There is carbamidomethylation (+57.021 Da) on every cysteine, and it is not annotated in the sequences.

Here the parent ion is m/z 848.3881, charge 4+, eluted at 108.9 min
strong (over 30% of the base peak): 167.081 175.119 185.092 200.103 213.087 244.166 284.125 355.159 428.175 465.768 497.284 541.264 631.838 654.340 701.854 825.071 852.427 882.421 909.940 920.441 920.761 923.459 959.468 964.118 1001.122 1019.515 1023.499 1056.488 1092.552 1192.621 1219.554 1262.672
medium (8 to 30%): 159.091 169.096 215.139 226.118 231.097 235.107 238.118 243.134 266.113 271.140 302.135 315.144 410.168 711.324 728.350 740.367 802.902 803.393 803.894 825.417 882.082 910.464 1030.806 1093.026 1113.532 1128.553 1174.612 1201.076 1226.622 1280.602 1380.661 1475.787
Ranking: {"ETAAQMDGDAFAHQVDVSDGNSVDAMAAAALRR": "90%"}
Modified residues: none
Elemental formula: C138H220N44O52S2
Mass error: -3.9 ppm
Backbone bonds with an ion: 15 of 32
Source protein: Oxidoreductase, short chain dehydrogenase/reductase family (SPO0128, Q5LWS2)
Protein positions: 47-79
Measured neutral mass: 3389.523 Da
Order not fixed by the main ion series: E1-T2, A4-Q5, G8-A10, F11-A12, S18-D19, G20-D24, A25-R32
Ions assigned:
m/z 175.119: y1
m/z 213.087: b2-H2O
m/z 231.097: b2
m/z 271.140: AAQ internal
m/z 284.125: b3-H2O
m/z 302.135: b3
m/z 355.159: b4-H2O
m/z 465.768: y9 2+
m/z 701.854: y14 2+
m/z 728.350: y21 3+
m/z 802.902: y16 2+
m/z 852.427: y17 2+
m/z 882.082: y26 3+
m/z 882.421: y26 3+ isotope
m/z 909.940: y18 2+
m/z 920.441: y27 3+
m/z 959.468: y19 2+
m/z 964.118: y28 3+
m/z 1023.499: y20 2+
m/z 1201.076: y23 2+

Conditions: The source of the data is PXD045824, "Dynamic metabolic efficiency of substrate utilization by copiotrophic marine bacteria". Organisms in this study: Alteromonas macleodii and Ruegeria pomeroyi DSS-3. Conditions of this sample: strain: DSS-3; material: cells; medium: acetate. The peptides come from proteins digested with trypsin. The measurements were made on Orbitrap Fusion.